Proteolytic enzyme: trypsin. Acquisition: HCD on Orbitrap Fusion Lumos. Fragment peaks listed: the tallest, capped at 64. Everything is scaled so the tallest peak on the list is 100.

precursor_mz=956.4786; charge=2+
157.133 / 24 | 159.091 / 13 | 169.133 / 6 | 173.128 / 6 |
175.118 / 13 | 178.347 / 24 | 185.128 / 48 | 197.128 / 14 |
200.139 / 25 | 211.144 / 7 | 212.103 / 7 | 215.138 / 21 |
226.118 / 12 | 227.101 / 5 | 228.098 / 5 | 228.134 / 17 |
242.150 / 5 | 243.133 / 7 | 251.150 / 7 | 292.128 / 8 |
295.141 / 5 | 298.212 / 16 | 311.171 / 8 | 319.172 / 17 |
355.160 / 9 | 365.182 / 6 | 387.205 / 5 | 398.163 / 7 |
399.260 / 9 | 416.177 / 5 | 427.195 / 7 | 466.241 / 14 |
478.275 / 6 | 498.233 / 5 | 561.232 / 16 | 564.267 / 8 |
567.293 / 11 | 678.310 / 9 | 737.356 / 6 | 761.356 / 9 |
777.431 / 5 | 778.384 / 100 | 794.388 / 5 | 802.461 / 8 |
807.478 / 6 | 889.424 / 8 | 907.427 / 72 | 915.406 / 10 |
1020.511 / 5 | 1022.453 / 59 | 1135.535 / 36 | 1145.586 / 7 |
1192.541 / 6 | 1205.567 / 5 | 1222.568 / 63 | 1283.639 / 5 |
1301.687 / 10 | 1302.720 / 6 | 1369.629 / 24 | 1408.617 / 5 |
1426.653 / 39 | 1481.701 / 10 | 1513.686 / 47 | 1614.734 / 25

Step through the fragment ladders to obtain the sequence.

The 2+ precursor ion, m/z 956.4786, has neutral mass 1910.943 Da.

y ions in order from the C-terminus, measured from water plus a proton (19.018):
y1 175.118: +156.100 = R
y3 319.172: +144.054 = a gap consistent with G + S
y4 466.241: +147.069 = F
y5 567.293: +101.052 = T
y7 778.384: +211.091 = a gap consistent with N + P
y8 907.427: +129.043 = E
y9 1022.453: +115.026 = D
y10 1135.535: +113.082 = L/I
y11 1222.568: +87.033 = S
y12 1369.629: +147.061 = F
y13 1426.653: +57.024 = G
y14 1513.686: +87.033 = S
y15 1614.734: +101.048 = T
Subtract the last y ion from the whole peptide (MH+): 297.22 = an unread stretch

We read the b series from the N-terminus, starting from a proton (1.007):
b2 185.128: +184.121 = a gap consistent with A + L/I
b3 298.212: +113.084 = L/I
b4 399.260: +101.048 = T

What the steps support is [184.121]LTSGFSLDE[211.091]TF[144.054]R; they leave the rest open. Each L may be isoleucine.

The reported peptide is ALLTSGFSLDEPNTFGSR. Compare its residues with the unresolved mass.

184.121 Da is AL, whose residues add up to 184.121.
211.091 Da is PN, whose residues add up to 211.096.
144.054 Da is GS, whose residues add up to 144.053.
The peptide's calculated mass is 1910.937 Da.

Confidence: very high, 99%
Peak labels: 157.133 [a2] | 175.118 [y1] | 185.128 [b2] | 197.128 [int. LT-H2O] | 212.103 [int. PN] | 215.138 [int. LT] | 227.101 [int. EP] | 292.128 [int. SGF] | 298.212 [b3] | 319.172 [y3] | 399.260 [b4] | 466.241 [y4] | 567.293 [y5] | 761.356 [y7-NH3] | 778.384 [y7] | 889.424 [y8-H2O] | 907.427 [y8] | 1022.453 [y9] | 1135.535 [y10] | 1222.568 [y11] | 1369.629 [y12] | 1426.653 [y13] | 1513.686 [y14] | 1614.734 [y15]